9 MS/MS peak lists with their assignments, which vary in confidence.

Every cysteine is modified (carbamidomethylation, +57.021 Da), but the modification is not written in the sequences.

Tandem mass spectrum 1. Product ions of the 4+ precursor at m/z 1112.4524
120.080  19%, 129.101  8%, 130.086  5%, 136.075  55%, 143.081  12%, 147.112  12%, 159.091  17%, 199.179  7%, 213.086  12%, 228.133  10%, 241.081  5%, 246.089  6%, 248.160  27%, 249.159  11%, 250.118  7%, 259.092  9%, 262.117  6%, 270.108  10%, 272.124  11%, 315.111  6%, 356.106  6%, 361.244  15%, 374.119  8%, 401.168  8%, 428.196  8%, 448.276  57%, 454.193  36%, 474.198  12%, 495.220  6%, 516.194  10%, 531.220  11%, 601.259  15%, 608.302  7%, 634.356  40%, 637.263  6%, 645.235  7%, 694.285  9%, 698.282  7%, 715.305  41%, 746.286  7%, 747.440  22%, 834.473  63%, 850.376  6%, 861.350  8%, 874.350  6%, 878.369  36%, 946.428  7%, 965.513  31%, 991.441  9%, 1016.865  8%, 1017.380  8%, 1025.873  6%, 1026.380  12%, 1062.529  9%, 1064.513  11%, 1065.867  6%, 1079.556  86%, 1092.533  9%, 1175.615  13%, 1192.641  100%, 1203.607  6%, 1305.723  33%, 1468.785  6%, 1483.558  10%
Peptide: AAEEDETQNQHDDSS(ph)SDSGT(ph)PSGPDFNYILNMSLWSLTK (long shot); alternatively AAEEDETQNQHDDSSS(ph)DSGT(ph)PSGPDFNYILNMSLWSLTK (long shot); alternatively AAEEDETQNQHDDSSSDS(ph)GT(ph)PSGPDFNYILNMSLWSLTK (long shot); alternatively AAEEDETQNQHDDS(ph)SSDSGT(ph)PSGPDFNYILNMSLWSLTK (long shot)
The peaks do not settle the modification site.
Assigned peaks (best match): 147.112: y1; 248.160: y2; 361.244: y3; 448.276: y4; 634.356: y5; 747.440: y6; 834.473: y7; 965.513: y8; 1079.556: y9; 1192.641: y10; 1305.723: y11; 1468.785: y12; 143.081: b2; 272.124: b3; 401.168: b4; 516.194: b5; 645.235: b6; 746.286: b7; 874.350: b8; 1483.558: b13; 129.101: y1-H2O; 130.086: y1-NH3; 1062.529: y9-NH3; 1175.615: y10-NH3; 213.086: internal PD; 228.133: internal LN; 241.081: internal EE-H2O; 246.089: internal NM; 259.092: internal EE; 262.117: internal FN; 270.108: internal GPD; 356.106: internal EED-H2O; 374.119: internal EED; 454.193: internal PSGPD; 474.198: internal PDFN; 601.259: internal PSGPDF; 637.263: internal PDFNY; 120.080: immonium F; 136.075: immonium Y; 159.091: immonium W; 249.159: y2 iso1

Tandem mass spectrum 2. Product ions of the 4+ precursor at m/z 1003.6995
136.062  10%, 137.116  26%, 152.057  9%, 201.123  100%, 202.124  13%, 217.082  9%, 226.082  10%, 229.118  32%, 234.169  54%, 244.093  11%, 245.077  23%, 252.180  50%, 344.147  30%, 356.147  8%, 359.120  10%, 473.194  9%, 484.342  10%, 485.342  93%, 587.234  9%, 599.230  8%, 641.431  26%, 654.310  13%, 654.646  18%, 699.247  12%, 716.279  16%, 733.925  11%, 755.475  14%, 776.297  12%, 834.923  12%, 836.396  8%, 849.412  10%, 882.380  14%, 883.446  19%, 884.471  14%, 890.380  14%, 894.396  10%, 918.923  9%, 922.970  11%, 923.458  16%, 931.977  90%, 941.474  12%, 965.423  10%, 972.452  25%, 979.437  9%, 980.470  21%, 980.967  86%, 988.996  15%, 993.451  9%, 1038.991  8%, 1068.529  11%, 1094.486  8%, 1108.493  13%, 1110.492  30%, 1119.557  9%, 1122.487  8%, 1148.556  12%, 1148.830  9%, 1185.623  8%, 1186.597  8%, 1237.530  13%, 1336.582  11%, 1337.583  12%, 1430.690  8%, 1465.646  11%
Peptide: DLDENEVER(+10)PEEENASANPPS(ph)GIEDETAENGVPK(+8)PK(+8) (likely); alternatively DLDENEVER(+10)PEEENASANPPSGIEDET(ph)AENGVPK(+8)PK(+8) (long shot)
The peaks do not settle the modification site.
Assigned peaks (best match): 252.180: y2; 485.342: y4; 641.431: y6; 755.475: y7; 980.967: y18^2; 654.310: y18^3; 229.118: b2; 344.147: b3; 473.194: b4; 587.234: b5; 716.279: b6; 1110.492: b9; 1336.582: b11; 1465.646: b12; 890.380: b15^2; 137.116: y1-H2O; 234.169: y2-H2O; 834.923: y16-H3PO4^2; 883.446: y17-H3PO4^2; 931.977: y18-H3PO4^2; 972.452: y18-NH3^2; 988.996: y19-H3PO4^2; 1108.493: y21-NH3^2; 699.247: b6-NH3; 201.123: a2; 217.082: internal DE-CO; 226.082: internal EN-H2O; 244.093: internal EN; 245.077: internal DE; 356.147: internal PEE; 359.120: internal DEN; 599.230: internal PEEEN; 202.124: a2 iso1; 654.646: y18^3 iso1; 1337.583: b11 iso1

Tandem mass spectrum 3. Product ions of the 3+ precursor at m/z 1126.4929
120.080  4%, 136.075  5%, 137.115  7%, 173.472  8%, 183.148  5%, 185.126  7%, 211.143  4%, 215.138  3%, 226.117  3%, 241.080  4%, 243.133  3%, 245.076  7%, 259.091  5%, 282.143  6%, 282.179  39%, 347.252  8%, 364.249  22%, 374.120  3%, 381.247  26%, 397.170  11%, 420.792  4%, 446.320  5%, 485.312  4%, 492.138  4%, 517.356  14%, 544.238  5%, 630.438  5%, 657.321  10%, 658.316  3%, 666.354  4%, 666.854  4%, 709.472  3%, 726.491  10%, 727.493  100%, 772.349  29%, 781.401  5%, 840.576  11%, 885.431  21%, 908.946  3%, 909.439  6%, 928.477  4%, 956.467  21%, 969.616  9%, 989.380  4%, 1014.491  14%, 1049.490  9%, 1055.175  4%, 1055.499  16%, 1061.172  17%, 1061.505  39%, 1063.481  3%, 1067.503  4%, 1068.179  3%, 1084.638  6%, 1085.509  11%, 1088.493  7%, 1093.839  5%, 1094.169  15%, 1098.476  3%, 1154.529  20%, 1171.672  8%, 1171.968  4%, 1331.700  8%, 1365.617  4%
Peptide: R(+10)DDFLDLAES(ph)PNAS(ph)DTECSDEIPLK(+8)VPR(+10) (very likely)
Assigned peaks: 185.126: y1; 282.179: y2; 381.247: y3; 517.356: y4; 630.438: y5; 727.493: y6; 364.249: y6^2; 840.576: y7; 420.792: y7^2; 969.616: y8; 485.312: y8^2; 1084.638: y9; 1171.672: y10; 1331.700: y11; 666.354: y11^2; 781.401: y13^2; 1063.481: y18^2; 282.143: b2; 397.170: b3; 544.238: b4; 657.321: b5; 772.349: b6; 885.431: b7; 956.467: b8; 1085.509: b9; 908.946: y16-H3PO4^2; 1014.491: y18-H3PO4^2; 1067.503: b9-H2O; 1154.529: b10-H3PO4; 1365.617: b12-H3PO4; 928.477: a8; 1093.839: precursor-H3PO4^3; 183.148: internal IP-CO; 211.143: internal IP; 215.138: internal EI-CO; 243.133: internal EI; 245.076: internal DE; 347.252: internal PLK(+8); 446.320: internal PLK(+8)V; 492.138: internal ECSD; 120.080: immonium F; 658.316: b5 iso1; 666.854: y11^2 iso1; 909.439: y16-H3PO4^2 iso1; 1094.169: precursor-H3PO4^3 iso1

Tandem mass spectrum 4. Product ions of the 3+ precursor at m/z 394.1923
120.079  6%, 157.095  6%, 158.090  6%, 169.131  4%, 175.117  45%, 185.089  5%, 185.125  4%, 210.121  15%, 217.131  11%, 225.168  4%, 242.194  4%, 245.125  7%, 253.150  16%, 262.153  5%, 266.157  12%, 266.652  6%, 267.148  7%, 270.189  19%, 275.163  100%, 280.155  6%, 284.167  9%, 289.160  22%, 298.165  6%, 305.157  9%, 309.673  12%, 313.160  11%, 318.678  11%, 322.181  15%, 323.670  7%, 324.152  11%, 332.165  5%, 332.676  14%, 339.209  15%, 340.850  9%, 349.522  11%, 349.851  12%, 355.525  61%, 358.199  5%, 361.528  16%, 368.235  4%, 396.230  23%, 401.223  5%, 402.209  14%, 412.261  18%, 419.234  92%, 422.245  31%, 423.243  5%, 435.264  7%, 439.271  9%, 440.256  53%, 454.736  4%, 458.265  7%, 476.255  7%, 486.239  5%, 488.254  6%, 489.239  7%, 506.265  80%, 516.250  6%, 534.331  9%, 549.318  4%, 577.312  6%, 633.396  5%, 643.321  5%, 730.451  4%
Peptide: RLS(ph)THSPFR (very likely); alternatively RLST(ph)HSPFR (long shot)
The peaks do not settle the modification site.
Assigned peaks (best match): 175.117: y1; 322.181: y2; 419.234: y3; 210.121: y3^2; 506.265: y4; 643.321: y5; 270.189: b2; 158.090: y1-NH3; 305.157: y2-NH3; 401.223: y3-H2O; 402.209: y3-NH3; 488.254: y4-H2O; 489.239: y4-NH3; 245.125: y4-NH3^2; 313.160: y5-H2O^2; 339.209: b3-H3PO4; 440.256: b4-H3PO4; 577.312: b5-H3PO4; 289.160: b5-H3PO4^2; 332.676: b6-H3PO4^2; 454.736: b8-H3PO4^2; 242.194: a2; 361.528: precursor-H3PO4^3; 157.095: internal SP-CO; 185.089: internal SP; 120.079: immonium F

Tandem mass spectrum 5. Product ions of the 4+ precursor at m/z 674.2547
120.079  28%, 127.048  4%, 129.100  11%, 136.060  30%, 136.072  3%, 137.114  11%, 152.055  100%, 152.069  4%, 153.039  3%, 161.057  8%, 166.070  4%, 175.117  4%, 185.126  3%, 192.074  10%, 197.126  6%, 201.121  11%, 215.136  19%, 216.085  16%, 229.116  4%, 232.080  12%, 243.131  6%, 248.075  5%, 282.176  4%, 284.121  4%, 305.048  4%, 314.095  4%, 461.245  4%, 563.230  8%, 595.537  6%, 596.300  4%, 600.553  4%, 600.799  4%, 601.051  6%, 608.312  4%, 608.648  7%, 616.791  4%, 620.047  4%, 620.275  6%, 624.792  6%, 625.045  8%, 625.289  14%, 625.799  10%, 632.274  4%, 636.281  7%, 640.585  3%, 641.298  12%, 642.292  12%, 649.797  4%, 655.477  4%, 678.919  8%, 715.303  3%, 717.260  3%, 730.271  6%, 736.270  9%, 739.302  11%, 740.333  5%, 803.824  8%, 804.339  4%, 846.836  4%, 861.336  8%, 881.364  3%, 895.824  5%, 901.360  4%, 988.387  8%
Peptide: unknown

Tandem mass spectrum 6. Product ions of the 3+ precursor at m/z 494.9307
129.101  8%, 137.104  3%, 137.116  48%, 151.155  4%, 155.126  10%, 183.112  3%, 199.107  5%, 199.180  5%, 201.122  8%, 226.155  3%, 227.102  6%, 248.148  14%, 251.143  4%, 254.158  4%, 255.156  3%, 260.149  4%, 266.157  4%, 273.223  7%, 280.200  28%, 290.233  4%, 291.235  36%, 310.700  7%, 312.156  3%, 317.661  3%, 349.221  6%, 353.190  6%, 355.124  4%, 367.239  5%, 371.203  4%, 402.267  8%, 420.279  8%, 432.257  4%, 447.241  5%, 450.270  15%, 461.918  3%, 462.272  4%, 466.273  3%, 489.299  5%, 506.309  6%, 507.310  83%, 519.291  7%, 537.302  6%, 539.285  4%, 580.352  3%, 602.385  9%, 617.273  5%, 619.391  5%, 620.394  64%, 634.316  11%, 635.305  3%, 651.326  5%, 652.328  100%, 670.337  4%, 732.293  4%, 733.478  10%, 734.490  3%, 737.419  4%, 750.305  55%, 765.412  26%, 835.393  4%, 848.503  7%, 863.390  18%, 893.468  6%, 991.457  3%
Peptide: R(+10)IS(ph)TSDILSEK(+8)K(+8) (likely); alternatively R(+10)IST(ph)SDILSEK(+8)K(+8) (long shot); alternatively R(+10)ISTS(ph)DILSEK(+8)K(+8) (long shot)
The peaks do not settle the modification site.
Assigned peaks (best match): 155.126: y1; 291.235: y2; 420.279: y3; 507.310: y4; 254.158: y4^2; 620.394: y5; 310.700: y5^2; 733.478: y6; 367.239: y6^2; 848.503: y7; 280.200: b2; 750.305: b6; 863.390: b7; 137.116: y1-H2O; 273.223: y2-H2O; 402.267: y3-H2O; 489.299: y4-H2O; 602.385: y5-H2O; 349.221: b3-H3PO4; 450.270: b4-H3PO4; 537.302: b5-H3PO4; 617.273: b5-H2O; 652.328: b6-H3PO4; 732.293: b6-H2O; 765.412: b7-H3PO4; 835.393: a7; 462.272: precursor-H3PO4^3; 183.112: internal LS-H2O; 201.122: internal LS; 248.148: internal EK(+8)-H2O; 266.157: internal EK(+8); 353.190: internal SEK(+8); 466.273: internal LSEK(+8); 734.490: y6 iso1

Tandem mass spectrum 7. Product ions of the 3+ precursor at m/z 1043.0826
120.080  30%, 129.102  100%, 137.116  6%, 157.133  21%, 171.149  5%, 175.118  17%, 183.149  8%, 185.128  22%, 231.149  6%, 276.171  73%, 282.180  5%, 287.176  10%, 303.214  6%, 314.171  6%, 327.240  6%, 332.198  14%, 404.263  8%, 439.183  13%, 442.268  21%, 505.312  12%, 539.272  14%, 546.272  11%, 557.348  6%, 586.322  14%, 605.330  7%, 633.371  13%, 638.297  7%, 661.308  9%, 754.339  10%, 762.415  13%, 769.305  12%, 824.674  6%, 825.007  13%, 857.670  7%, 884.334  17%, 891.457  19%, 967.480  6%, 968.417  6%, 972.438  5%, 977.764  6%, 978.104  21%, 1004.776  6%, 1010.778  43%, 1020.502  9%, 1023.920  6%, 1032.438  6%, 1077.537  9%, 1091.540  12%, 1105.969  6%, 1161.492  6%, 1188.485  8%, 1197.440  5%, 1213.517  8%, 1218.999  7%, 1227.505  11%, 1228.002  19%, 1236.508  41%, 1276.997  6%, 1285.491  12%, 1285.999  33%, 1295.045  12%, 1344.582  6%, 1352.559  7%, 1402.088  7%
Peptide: ALFKPPEDSQDDES(ph)DS(ph)DAEEEQTTKR (toss-up); alternatively ALFKPPEDS(ph)QDDESDS(ph)DAEEEQTTKR (toss-up); alternatively ALFKPPEDS(ph)QDDES(ph)DSDAEEEQTTKR (long shot)
The peaks do not settle the modification site.
Assigned peaks (best match): 175.118: y1; 303.214: y2; 404.263: y3; 505.312: y4; 633.371: y5; 762.415: y6; 891.457: y7; 1020.502: y8; 1091.540: y9; 546.272: y9^2; 185.128: b2; 332.198: b3; 557.348: b5; 638.297: y11-H3PO4^2; 1285.491: y22-H3PO4^2; 967.480: b9-H2O; 157.133: a2; 439.183: internal PPED; 120.080: immonium F; 1285.999: y22-H3PO4^2 iso1

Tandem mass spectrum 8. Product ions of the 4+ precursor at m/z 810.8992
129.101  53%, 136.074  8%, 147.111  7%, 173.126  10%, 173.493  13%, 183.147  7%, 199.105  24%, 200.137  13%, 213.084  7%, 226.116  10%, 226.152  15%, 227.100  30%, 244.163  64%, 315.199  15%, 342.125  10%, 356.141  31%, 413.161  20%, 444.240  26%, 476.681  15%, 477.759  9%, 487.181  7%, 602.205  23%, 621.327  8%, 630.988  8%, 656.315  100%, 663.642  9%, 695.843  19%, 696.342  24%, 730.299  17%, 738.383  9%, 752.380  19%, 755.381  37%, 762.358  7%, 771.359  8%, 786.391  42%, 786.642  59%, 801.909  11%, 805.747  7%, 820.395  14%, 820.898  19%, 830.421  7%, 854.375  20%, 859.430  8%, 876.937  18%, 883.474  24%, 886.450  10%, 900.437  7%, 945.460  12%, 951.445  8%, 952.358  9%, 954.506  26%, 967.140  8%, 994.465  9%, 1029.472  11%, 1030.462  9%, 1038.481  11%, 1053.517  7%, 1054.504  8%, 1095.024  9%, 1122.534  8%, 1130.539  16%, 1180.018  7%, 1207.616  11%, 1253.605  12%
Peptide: PEEMDKPLISLHLVDS(ph)DSSLAKVPDEAPK (likely); alternatively PEEMDKPLISLHLVDSDS(ph)SLAKVPDEAPK (long shot); alternatively PEEMDKPLISLHLVDSDSS(ph)LAKVPDEAPK (long shot)
The peaks do not settle the modification site.
Assigned peaks (best match): 147.111: y1; 244.163: y2; 315.199: y3; 444.240: y4; 656.315: y6; 755.381: y7; 883.474: y8; 954.506: y9; 477.759: y9^2; 621.327: y12^2; 762.358: y14^2; 994.465: y18^2; 1207.616: y22^2; 227.100: b2; 356.141: b3; 487.181: b4; 602.205: b5; 730.299: b6; 1053.517: b9; 1253.605: b11; 695.843: b12^2; 752.380: b13^2; 801.909: b14^2; 859.430: b15^2; 129.101: y1-H2O; 226.152: y2-H2O; 820.395: y16-H3PO4^2; 876.937: y17-H3PO4^2; 945.460: y18-H3PO4^2; 1122.534: b10-H2O; 951.445: b17-H3PO4^2; 1038.481: b19-H3PO4^2; 1095.024: b20-H3PO4^2; 1130.539: b21-H3PO4^2; 199.105: a2; 786.391: precursor-H3PO4^4; 200.137: internal AK; 213.084: internal PD; 342.125: internal PDE; 413.161: internal PDEA; 696.342: b12^2 iso1; 786.642: precursor-H3PO4^4 iso1; 820.898: y16-H3PO4^2 iso1; 1054.504: b9 iso1

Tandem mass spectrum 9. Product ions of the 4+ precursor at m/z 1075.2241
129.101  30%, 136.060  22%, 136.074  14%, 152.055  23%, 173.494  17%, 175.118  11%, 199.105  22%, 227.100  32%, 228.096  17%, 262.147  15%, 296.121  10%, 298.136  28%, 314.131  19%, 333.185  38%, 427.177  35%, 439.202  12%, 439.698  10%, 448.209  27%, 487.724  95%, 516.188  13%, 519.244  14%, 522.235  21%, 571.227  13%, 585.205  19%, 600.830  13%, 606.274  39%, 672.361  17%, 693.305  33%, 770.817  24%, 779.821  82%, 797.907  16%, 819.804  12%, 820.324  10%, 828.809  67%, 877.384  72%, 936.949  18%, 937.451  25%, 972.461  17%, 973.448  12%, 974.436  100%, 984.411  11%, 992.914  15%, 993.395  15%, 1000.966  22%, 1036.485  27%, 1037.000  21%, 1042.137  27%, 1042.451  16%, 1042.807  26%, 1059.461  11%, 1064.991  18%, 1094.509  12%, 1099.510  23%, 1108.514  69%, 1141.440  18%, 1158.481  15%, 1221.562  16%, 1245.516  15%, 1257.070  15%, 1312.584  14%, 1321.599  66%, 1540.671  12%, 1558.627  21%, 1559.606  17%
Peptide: FGKPELPRQPGSTAQYDAGAGSPEAEPTDSDS(ph)PPSSSADASR (near certain)
Assigned peaks: 175.118: y1; 262.147: y2; 448.209: y4; 519.244: y5; 606.274: y6; 693.305: y7; 877.384: y9; 439.202: y9^2; 974.436: y10; 487.724: y10^2; 1141.440: y11; 571.227: y11^2; 828.809: y16^2; 333.185: b3; 672.361: b6; 797.907: b15^2; 936.949: b17^2; 972.461: b18^2; 1000.966: b19^2; 1036.485: b20^2; 1064.991: b21^2; 1108.514: b22^2; 1221.562: b24^2; 1257.070: b25^2; 1321.599: b26^2; 522.235: y11-H3PO4^2; 1158.481: y12-H3PO4; 1245.516: y13-H3PO4; 1558.627: y16-H3PO4; 779.821: y16-H3PO4^2; 819.804: y16-H2O^2; 992.914: y20-H3PO4^2; 1099.510: b22-H2O^2; 1312.584: b26-H2O^2; 199.105: internal PT; 227.100: internal PE; 296.121: internal SPE-H2O; 298.136: internal PEA; 314.131: internal SPE; 427.177: internal PEAE; 516.188: internal PTDSD; 136.074: immonium Y; 439.698: y9^2 iso1; 937.451: b17^2 iso1; 1037.000: b20^2 iso1; 1559.606: y16-H3PO4 iso1

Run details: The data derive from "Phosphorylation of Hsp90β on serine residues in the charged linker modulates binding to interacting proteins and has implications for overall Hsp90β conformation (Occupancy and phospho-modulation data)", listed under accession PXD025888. organism=Homo sapiens. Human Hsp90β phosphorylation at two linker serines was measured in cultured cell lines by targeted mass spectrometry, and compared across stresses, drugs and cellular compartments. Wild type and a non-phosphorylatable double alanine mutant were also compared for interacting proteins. Instrument: Orbitrap Fusion.